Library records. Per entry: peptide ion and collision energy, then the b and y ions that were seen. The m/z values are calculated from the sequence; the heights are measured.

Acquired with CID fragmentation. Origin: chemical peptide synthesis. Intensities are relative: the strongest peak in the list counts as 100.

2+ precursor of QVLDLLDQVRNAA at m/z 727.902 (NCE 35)
228.134 3 b2
275.135 4 y3
329.685 1 y6^2+
341.218 6 b3
387.199 1 y7^2+
431.236 56 y4
456.245 5 b4
500.283 2 y9^2+
530.305 26 y5
557.796 2 y10^2+
569.329 12 b5
590.838 7 b10^2+
614.338 9 y11^2+
647.859 34 b11^2+
658.363 16 y6
663.872 5 y12^2+
682.413 25 b6
683.378 100 b12^2+
773.390 41 y7
797.440 10 b7
886.474 24 y8
925.499 10 b8
999.558 11 y9
1024.567 31 b9
1114.585 14 y10
1180.668 14 b10
1227.669 15 y11
1294.711 1 b11
1326.738 1 y12

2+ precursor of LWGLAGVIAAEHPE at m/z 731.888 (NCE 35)
245.113 9 y2
300.171 13 b2
357.192 21 b3
382.172 13 y3
433.224 3 y8^2+
470.276 11 b4
497.254 3 y10^2+
511.215 15 y4
541.313 27 b5
582.252 59 y5
582.306 59 y12^2+
598.335 10 b6
609.835 3 b12^2+
653.289 59 y6
658.362 94 b13^2+
675.346 9 y13^2+
697.403 39 b7
766.373 81 y7
810.487 30 b8
865.441 18 y8
881.524 34 b9
922.463 100 y9
952.561 11 b10
993.500 70 y10
1081.604 14 b11
1106.584 7 y11
1163.605 49 y12
1218.663 17 b12
1315.716 6 b13
1349.685 1 y13

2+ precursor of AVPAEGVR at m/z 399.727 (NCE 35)
171.113 4 b2
175.119 1 y1
266.148 1 y5^2+
268.166 1 b3
274.187 1 y2
314.674 100 y6^2+
331.209 1 y3
339.203 1 b4
364.208 1 y7^2+
460.251 1 y4
468.245 1 b5
525.267 1 b6
531.289 1 y5
624.335 1 b7
628.341 14 y6
727.410 1 y7

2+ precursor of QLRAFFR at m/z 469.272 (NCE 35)
175.119 68 y1
235.148 1 b4^2+
242.150 5 b2
308.682 1 b5^2+
322.187 41 y2
348.701 20 y5^2+
382.216 8 b6^2+
398.251 18 b3
405.243 24 y6^2+
469.256 1 y3
469.288 1 b4
540.293 90 y4
616.357 28 b5
696.394 6 y5
763.425 100 b6
809.478 1 y6

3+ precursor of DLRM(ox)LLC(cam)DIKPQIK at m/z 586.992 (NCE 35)
194.631 1 y3^2+
229.118 1 b2
243.158 3 y4^2+
260.197 9 y2
307.205 3 y5^2+
323.173 3 b5^2+
363.747 57 y6^2+
379.715 6 b6^2+
385.219 6 b3
388.255 3 y3
421.261 5 y7^2+
459.730 4 b7^2+
485.308 100 y4
501.276 26 y8^2+
517.244 11 b8^2+
532.255 7 b4
557.818 23 y9^2+
613.403 35 y5
614.360 13 y10^2+
645.339 26 b5
686.360 4 b11^2+
687.878 10 y11^2+
726.487 15 y6
750.389 16 b12^2+
758.423 44 b6
765.928 4 y12^2+
806.931 23 b13^2+
822.470 1 y13^2+
841.514 25 y7
918.454 16 b7
1001.545 21 y8
1033.480 44 b8
1114.629 1 y9
1146.565 26 b9
1227.713 1 y10
1274.660 2 b10

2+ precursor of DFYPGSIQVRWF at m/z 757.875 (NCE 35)
263.103 5 b2
352.166 3 y2
426.166 7 b3
468.259 1 y7^2+
496.769 1 y8^2+
508.267 16 y3
523.219 1 b4
545.296 100 y9^2+
580.240 1 b5
582.296 2 b10^2+
607.335 7 y4
626.827 38 y10^2+
667.272 3 b6
675.336 13 b11^2+
700.362 1 y11^2+
735.394 15 y5
780.356 4 b7
848.478 4 y6
908.415 3 b8
935.510 3 y7
992.531 3 y8
1007.483 9 b9
1089.584 42 y9
1163.584 7 b10
1252.647 1 y10
1349.664 1 b11

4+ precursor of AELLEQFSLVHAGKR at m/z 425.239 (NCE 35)
120.750 1 y3^3+
175.119 1 y1
190.115 1 y5^3+
201.087 10 b2
216.140 1 y4^2+
223.138 1 y6^3+
260.833 1 y7^3+
284.669 1 y5^2+
289.843 3 y8^3+
303.214 1 y2
314.171 7 b3
334.204 7 y6^2+
338.866 7 y9^3+
360.235 1 y3
381.552 6 y10^3+
390.746 7 y7^2+
427.255 1 b4
431.272 1 y4
434.262 30 y8^2+
462.261 14 y12^3+
499.956 100 y13^3+
507.796 32 y9^2+
508.612 24 b14^3+
542.970 2 y14^3+
556.298 5 b5
568.331 1 y5
571.825 8 y10^2+
636.346 11 y11^2+
667.400 1 y6
684.356 8 b6
692.888 2 y12^2+
698.367 1 b13^2+
831.425 1 b7
918.457 1 b8
1014.584 1 y9
1031.541 1 b9

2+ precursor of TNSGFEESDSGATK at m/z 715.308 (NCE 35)
216.098 11 b2
248.160 6 y2
303.130 7 b3
319.198 3 y3
360.151 3 b4
376.219 7 y4
462.201 6 y9^2+
463.251 25 y5
507.220 14 b5
535.735 3 y10^2+
578.278 19 y6
607.762 24 y12^2+
636.262 12 b6
665.310 69 y7
765.305 8 b7
794.353 66 y8
852.337 3 b8
923.395 100 y9
967.364 15 b9
1054.396 3 b10
1070.464 28 y10
1111.417 2 b11
1127.485 42 y11
1182.455 7 b12
1214.517 75 y12
1283.502 5 b13
1328.560 1 y13

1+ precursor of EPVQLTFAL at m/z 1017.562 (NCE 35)
326.171 3 b3
350.207 1 y3
451.255 2 y4
454.230 7 b4
564.339 3 y5
567.314 19 b5
668.361 30 b6
692.398 16 y6
791.466 1 y7
815.430 66 b7
886.467 100 b8
888.519 2 y8

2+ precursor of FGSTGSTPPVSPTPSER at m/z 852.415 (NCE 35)
292.129 1 b3
304.162 1 y2
391.194 1 y3
393.177 1 b4
450.198 1 b5
485.254 1 y9^2+
488.246 8 y4
533.780 9 y10^2+
537.230 1 b6
584.304 9 y11^2+
589.294 1 y5
638.278 6 b7
656.331 1 y13^2+
686.347 17 y6
706.854 2 y14^2+
735.331 1 b8
750.370 2 y15^2+
773.379 33 y7
778.881 1 y16^2+
832.384 1 b9
872.447 1 y8
931.452 13 b10
969.500 5 y9
1018.484 6 b11
1066.553 100 y10
1115.537 1 b12
1167.600 9 y11
1216.584 4 b13
1254.632 4 y12
1311.654 3 y13
1313.637 1 b14
1400.669 1 b15
1499.734 1 y15
1529.712 1 b16

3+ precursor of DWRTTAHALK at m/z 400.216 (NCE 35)
147.113 17 y1
166.121 1 y3^2+
234.650 40 y4^2+
260.197 13 y2
270.169 12 y5^2+
280.135 3 b4^2+
302.114 5 b2
320.692 3 y6^2+
330.659 5 b5^2+
331.234 42 y3
366.177 8 b6^2+
371.216 6 y7^2+
434.707 51 b7^2+
449.267 48 y8^2+
458.215 6 b3
468.293 35 y4
470.225 100 b8^2+
526.767 59 b9^2+
539.330 26 y5
542.307 15 y9^2+
559.262 5 b4
640.378 4 y6
660.310 10 b5
731.347 21 b6
741.425 1 y7
868.406 1 b7
939.443 1 b8